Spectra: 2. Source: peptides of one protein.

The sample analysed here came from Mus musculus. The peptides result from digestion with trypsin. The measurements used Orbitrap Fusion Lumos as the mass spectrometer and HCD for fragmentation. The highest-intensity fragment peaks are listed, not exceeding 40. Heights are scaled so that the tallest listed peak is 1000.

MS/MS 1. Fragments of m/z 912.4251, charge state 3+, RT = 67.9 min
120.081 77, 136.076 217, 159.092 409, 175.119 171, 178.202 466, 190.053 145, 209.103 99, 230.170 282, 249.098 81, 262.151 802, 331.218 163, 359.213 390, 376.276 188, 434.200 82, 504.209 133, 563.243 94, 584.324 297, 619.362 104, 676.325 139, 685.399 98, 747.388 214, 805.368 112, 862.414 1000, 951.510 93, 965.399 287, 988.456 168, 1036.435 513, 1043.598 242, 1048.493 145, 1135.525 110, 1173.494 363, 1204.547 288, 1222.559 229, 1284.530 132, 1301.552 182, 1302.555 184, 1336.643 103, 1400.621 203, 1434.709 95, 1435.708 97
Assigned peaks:
y(2) 262.151
y(4) 434.200
y(5) 563.243
y(6) 676.325
y(7) 805.368
y(8) 965.399
y(9) 1036.435
y(10) 1173.494
y(11) 1301.552
y(12) 1400.621
b(1) 359.213
b(4) 584.324
b(5) 747.388
b(6) 862.414
b(7) 1048.493
b(8) 1135.525
b(9) 1222.559
b(11) 1434.709
y(11)-NH3 1284.530
b(9)-H2O 1204.547
a(1) 331.218
int HA 209.103
int PGAYD 504.209
imm Y 136.076
imm W 159.092
cleaved tag 230.170
y(11)+i 1302.555
b(11)+i 1435.708
Rank 1: (tmt)-EPGAYDWSSIVQHAC(cam)ELEGDRS, 0.99

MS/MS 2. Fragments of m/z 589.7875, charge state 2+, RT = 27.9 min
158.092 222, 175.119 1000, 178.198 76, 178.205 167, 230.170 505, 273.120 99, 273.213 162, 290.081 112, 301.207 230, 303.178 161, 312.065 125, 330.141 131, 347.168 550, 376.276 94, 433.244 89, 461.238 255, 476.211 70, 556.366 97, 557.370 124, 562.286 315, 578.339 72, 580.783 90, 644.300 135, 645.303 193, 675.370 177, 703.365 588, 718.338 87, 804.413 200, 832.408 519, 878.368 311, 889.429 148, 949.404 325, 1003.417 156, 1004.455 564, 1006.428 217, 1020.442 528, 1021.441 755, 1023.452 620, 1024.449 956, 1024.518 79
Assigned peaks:
y(1) 175.119
y(3) 347.168
y(4) 476.211
y(6) 718.338
y(7) 878.368
b(1) 301.207
b(2) 461.238
b(4) 703.365
b(5) 832.408
b(6) 889.429
b(7) 1004.455
y(1)-NH3 158.092
y(2)-NH3 273.120
y(3)-NH3 330.141
a(1) 273.213
a(2) 433.244
a(3) 562.286
a(4) 675.370
a(5) 804.413
p-H2O^2 580.783
int C(cam)E 290.081
cleaved tag 230.170
Rank 1: (tmt)-AC(cam)ELEGDR, 0.99

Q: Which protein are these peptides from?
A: Indolethylamine N-methyltransferase (Inmt, P40936).

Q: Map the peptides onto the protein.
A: EPGAYDWSSIVQHACELEGDRS (102-123), ACELEGDR (115-122).

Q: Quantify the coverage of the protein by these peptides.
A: Of the 264 residues in the protein, the peptides cover 22, or 8%.